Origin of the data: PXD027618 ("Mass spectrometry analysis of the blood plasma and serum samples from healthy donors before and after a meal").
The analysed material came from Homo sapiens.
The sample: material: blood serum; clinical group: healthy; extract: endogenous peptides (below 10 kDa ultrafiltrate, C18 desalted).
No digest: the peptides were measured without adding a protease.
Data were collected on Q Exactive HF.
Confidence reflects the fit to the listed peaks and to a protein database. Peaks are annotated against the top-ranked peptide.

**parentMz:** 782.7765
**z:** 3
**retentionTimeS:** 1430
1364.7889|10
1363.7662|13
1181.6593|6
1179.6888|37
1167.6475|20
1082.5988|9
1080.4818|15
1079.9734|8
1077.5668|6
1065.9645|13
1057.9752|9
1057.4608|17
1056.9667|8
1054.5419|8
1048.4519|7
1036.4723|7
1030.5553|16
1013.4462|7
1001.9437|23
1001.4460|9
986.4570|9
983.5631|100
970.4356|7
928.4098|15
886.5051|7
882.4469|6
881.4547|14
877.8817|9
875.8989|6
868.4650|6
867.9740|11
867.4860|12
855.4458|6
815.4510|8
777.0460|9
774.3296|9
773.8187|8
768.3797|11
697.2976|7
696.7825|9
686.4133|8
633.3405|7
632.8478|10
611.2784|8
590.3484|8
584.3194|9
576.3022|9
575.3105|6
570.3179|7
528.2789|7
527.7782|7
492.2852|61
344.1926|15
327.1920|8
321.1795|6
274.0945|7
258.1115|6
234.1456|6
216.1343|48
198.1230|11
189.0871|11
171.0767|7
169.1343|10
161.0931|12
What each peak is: 983.56 y9, 492.29 y9++, 1179.69 y11, 1167.65 b12, 1030.56 y20++, 1363.77 b14, 867.49 y17++, 867.97 y17++ isotope, 632.85 b13++, 1364.79 b14 isotope, 584.32 b12++, 1082.60 y10, 590.35 y11++, 686.41 y6, 1054.54 b11, 815.45 y7, 886.51 y8, 633.34 b13++ isotope, 528.28 b11++ isotope, 527.78 b11++, 575.31 b12-H2O++, 258.11 int AEG, 868.47 y17++ 2nd isotope
Proposed sequence: SAKPTKPAASDLPVPAEGVRNIK (prob. 90%)
Mods: none
Calculated monoisotopic mass: 2345.3067 Da
Error: +0.4 ppm
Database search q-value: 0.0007
Taxon: Homo sapiens
Neutral mass: 2345.308 Da